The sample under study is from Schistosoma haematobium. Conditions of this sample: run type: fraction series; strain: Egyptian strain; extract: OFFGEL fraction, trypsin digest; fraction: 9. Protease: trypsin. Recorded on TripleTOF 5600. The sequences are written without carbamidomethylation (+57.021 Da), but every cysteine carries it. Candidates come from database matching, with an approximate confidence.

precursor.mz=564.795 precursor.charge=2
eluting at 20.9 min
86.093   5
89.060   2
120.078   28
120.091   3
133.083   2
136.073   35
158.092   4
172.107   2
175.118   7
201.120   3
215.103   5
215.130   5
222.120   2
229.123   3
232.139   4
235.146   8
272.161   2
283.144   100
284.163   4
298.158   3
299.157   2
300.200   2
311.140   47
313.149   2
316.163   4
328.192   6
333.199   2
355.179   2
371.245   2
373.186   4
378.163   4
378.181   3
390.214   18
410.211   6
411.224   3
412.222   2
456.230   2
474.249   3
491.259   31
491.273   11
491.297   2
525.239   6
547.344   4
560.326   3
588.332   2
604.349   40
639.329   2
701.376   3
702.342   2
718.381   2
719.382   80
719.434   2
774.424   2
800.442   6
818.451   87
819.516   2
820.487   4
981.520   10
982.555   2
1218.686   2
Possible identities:
#1 FYVDITGTGR - 99%
Elemental formula: C51H77N13O16
Calculated mass: 1127.5611 Da
Matched intensity: 84%
Measured neutral mass: 1127.575 Da
Order not shown by the fragments: none
Fragment annotation:
- a1, 120.078
- immonium Y, 136.073
- y1-17, 158.092
- y1, 175.118
- internal VD, 215.103
- internal DI, 229.123
- y2, 232.139
- internal ITG, 272.161
- a2, 283.144
- b2, 311.140
- y3-17, 316.163
- internal VDI, 328.192
- y3, 333.199
- y4-17, 373.186
- internal YVD, 378.163
- y4, 390.214
- b3, 410.211
- y5-17, 474.249
- y5, 491.259
- b4, 525.239
- y6, 604.349
- y7-18, 701.376
- y7-17, 702.342
- y7, 719.382
- y8-18, 800.442
- y8, 818.451
- y9, 981.520